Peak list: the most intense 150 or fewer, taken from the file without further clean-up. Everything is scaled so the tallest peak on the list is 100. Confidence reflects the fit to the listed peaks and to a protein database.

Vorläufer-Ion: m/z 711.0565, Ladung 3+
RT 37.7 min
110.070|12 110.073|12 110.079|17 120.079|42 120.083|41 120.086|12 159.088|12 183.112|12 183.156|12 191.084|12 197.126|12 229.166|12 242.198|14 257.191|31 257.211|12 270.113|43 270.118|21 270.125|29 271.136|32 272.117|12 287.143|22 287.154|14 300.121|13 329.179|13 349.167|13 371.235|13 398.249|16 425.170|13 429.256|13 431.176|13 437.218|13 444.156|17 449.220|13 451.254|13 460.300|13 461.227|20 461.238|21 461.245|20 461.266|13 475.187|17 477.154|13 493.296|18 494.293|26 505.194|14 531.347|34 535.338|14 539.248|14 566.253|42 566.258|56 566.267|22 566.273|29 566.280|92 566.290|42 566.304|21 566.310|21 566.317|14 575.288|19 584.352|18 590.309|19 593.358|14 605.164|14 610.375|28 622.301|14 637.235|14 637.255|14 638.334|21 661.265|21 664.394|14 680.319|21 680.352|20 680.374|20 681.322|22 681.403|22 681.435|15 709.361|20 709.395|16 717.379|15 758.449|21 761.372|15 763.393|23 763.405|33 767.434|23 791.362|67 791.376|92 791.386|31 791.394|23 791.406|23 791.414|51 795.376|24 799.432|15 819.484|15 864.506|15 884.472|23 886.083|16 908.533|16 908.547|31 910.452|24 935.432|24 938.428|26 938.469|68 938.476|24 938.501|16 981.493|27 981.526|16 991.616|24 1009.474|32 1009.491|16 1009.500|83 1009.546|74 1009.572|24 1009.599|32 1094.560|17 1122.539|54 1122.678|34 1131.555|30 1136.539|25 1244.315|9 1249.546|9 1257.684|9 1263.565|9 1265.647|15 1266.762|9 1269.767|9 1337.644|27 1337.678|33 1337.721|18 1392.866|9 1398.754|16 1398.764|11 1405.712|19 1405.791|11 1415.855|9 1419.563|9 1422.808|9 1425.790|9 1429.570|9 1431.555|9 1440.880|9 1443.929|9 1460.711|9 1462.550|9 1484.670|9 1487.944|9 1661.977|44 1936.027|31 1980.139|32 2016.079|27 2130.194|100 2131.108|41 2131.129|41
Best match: FRFDPQFALTNIAVLKHN
Confidence: confident, 99%
Elemental formula: C100H151N27O25
Calculated mass: 2130.1374 Da
Mass error: +4.8 ppm
Explained intensity: 20%
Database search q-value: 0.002
From protein: HLA class II histocompatibility antigen, DQ alpha 1 chain (HLA-DQA1, P01909)
Residues: 77-94
Organism: Homo sapiens
Stretches of unproven order: F1-F3, P5-Q6, V14-K16, H17-N18
Assignments:
m/z 270.118: y2
m/z 610.375: y5
m/z 681.403: y6
m/z 908.533: y8
m/z 1009.572: y9
m/z 1122.678: y10
m/z 451.254: b3
m/z 566.273: b4
m/z 791.386: b6
m/z 938.469: b7
m/z 1009.491: b8
m/z 1122.539: b9
m/z 1337.678: b11
m/z 761.372: b13 2+
m/z 493.296: y4-H2O
m/z 593.358: y5-NH3
m/z 664.394: y6-NH3
m/z 287.154: b2-NH3
m/z 461.227: b7-NH3 2+
m/z 717.379: b12-NH3 2+
m/z 763.393: a6
m/z 910.452: a7
m/z 981.493: a8
m/z 2131.129: precursor
m/z 110.073: imm H
m/z 120.079: imm F

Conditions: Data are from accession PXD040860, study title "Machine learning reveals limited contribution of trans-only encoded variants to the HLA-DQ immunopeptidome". The sample under study is from Homo sapiens. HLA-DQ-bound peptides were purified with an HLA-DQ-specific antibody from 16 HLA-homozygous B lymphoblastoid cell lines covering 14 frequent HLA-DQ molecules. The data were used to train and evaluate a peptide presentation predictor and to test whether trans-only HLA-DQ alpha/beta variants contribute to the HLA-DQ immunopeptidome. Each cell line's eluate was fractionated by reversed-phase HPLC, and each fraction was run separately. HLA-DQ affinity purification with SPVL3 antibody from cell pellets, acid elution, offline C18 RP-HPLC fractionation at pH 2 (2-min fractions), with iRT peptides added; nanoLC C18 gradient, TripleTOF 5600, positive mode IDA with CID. Conditions of this sample: run type: fraction series; strain: IHW09043; material: HLA-homozygous B lymphoblastoid cells; medium: RPMI with 15% fetal bovine serum and sodium pyruvate; extract: HLA-DQ-bound peptides (SPVL3 antibody affinity eluate); fraction: RP-HPLC fraction 25. The workflow contained no protease digestion step. What were the spectra measured on? TripleTOF 5600.